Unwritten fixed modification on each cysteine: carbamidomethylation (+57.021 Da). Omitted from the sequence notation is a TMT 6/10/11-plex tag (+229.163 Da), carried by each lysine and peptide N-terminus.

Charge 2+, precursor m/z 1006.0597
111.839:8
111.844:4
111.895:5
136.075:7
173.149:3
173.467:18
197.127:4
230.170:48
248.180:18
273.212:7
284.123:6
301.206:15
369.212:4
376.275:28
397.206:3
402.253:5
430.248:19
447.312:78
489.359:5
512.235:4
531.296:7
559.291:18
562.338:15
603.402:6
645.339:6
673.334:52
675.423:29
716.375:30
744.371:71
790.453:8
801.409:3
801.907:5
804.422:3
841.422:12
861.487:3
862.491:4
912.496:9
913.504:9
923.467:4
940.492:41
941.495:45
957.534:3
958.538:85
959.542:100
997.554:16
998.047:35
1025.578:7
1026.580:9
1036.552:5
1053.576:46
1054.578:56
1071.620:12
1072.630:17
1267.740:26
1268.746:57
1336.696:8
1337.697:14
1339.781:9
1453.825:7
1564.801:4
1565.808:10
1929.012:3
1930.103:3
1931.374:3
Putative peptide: AEENAPVIPADIDAK (very strong, 99%)
Modifications: only the fixed ones
Formula: C83[13C]8H149N19[15N]2O29
Precursor error: +0.5 ppm
Matched intensity: 77%
Cleavages seen: 14 of 14
Protein: Annexin (CTHT_0042110, G0SAF7)
Location: 374-388
Measured neutral mass: 2010.105 Da
Order not fixed by the main ion series: none
Ions assigned: y1 at 376.28 | y2 at 447.31 | y3 at 562.34 | y4 at 675.42 | y5 at 790.45 | y6 at 861.49 | y7 at 958.54 | y8 at 1071.62 | y10 at 1267.74 | b1 at 301.21 | b2 at 430.25 | b3 at 559.29 | b4 at 673.33 | b5 at 744.37 | b6 at 841.42 | b7 at 940.49 | b8 at 1053.58 | b11 at 1336.70 | b13 at 1564.80 | b7-NH3 at 923.47 | b8-NH3 at 1036.55 | a1 at 273.21 | a2 at 402.25 | a3 at 531.30 | a4 at 645.34 | a5 at 716.38 | a7 at 912.50 | a8 at 1025.58 | int PV at 197.13 | int PAD at 284.12 | int IPAD at 397.21 | int PADID at 512.24 | tag ion at 230.17 | a7 13C at 913.50 | b7 13C at 941.50 | y7 13C at 959.54 | a8 13C at 1026.58 | b8 13C at 1054.58

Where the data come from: Organism(s): Thermochaetoides thermophila. Experimental condition: strain: CGMCC 3.17990; material: mycelium; medium: CCM medium; time: 3 days growth; temperature: 30, 50 and 55 °C mixed in one TMT set; fraction: 4. Proteins were digested with trypsin. Fragmentation: HCD; instrument: Q Exactive Plus.